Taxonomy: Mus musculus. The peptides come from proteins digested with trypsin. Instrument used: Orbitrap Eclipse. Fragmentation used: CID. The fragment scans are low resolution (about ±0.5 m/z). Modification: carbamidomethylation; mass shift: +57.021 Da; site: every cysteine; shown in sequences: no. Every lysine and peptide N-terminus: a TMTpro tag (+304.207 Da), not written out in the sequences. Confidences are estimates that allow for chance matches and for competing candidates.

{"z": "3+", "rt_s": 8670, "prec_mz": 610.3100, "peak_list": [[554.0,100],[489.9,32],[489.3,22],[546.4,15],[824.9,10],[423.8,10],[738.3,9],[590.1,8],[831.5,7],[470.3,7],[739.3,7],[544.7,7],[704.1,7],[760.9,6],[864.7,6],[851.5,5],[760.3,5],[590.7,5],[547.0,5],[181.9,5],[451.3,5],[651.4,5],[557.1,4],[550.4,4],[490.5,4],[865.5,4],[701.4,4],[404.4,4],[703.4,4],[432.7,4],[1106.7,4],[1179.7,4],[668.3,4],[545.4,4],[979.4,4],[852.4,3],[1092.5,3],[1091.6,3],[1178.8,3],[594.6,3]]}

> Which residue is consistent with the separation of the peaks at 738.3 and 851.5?
The two peaks differ by 113.2; this matches leucine or isoleucine (L/I), residue mass 113.1.

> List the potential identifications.
YAEYFISPMLQY
Posterior probability: 0.99

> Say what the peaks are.
181.9 is y1, 489.9 is b5++, 546.4 is b6++, 554.0 is y4, 590.1 is b7++, 651.4 is y5, 668.3 is b3, 704.1 is b9++, 738.3 is y6, 760.3 is b10++, 824.9 is b11++, 831.5 is b4, 851.5 is y7, 852.4 is y7 13C, 1091.6 is b6

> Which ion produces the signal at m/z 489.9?
m/z 489.9 corresponds to b5++, i.e. the first 5 residues (YAEYF), charge 2+.

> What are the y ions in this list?
y1, y4, y5, y6 and y7.

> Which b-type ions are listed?
b3, b4, b5, b6, b7, b9, b10 and b11.

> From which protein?
Importin-5 (Ipo5, Q8BKC5), residues 902 to 913.